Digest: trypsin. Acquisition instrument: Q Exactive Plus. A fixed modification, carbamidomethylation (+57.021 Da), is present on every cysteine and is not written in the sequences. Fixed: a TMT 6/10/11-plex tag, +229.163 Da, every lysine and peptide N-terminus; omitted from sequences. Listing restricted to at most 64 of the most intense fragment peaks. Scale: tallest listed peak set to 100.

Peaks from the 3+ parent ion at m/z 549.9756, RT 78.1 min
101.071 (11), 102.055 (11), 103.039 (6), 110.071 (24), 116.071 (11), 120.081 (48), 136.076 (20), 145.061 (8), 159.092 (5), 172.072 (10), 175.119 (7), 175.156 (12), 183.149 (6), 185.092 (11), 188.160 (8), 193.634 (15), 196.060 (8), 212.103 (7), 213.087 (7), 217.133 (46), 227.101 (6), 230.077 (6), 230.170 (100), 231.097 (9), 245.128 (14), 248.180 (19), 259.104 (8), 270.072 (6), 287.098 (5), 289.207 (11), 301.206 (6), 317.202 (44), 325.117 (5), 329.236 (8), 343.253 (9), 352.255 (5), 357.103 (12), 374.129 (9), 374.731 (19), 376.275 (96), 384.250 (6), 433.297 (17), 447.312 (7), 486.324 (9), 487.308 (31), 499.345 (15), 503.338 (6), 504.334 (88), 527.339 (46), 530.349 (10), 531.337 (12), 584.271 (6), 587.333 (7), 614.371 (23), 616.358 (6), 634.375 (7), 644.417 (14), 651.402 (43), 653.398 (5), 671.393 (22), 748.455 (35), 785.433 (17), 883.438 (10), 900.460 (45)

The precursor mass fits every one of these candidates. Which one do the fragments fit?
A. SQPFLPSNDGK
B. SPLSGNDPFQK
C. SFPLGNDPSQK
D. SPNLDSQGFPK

The answer is B. Match counts for b and y ions: 3 for A, 11 for B, 3 for C and 2 for D.

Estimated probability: 99%
Marked peaks: 101.07 (imm. Q); 120.08 (imm. F); 145.06 (internal SG); 172.07 (internal GN); 185.09 (internal DP-28); 213.09 (internal DP); 217.13 (internal PF-28); 230.08 (internal ND); 230.17 (tag ion); 245.13 (internal PF); 259.10 (internal SGN); 287.10 (internal GND); 289.21 (a1); 317.20 (b1); 374.13 (internal SGND); 374.73 (y4^2+); 376.28 (y1); 486.32 (y2-18); 487.31 (y2-17); 499.35 (a3); 504.33 (y2); 527.34 (b3); 584.27 (internal PLSGND); 614.37 (b4); 634.38 (y3-17); 651.40 (y3); 671.39 (b5); 748.46 (y4); 785.43 (b6); 883.44 (b7-17); 900.46 (b7)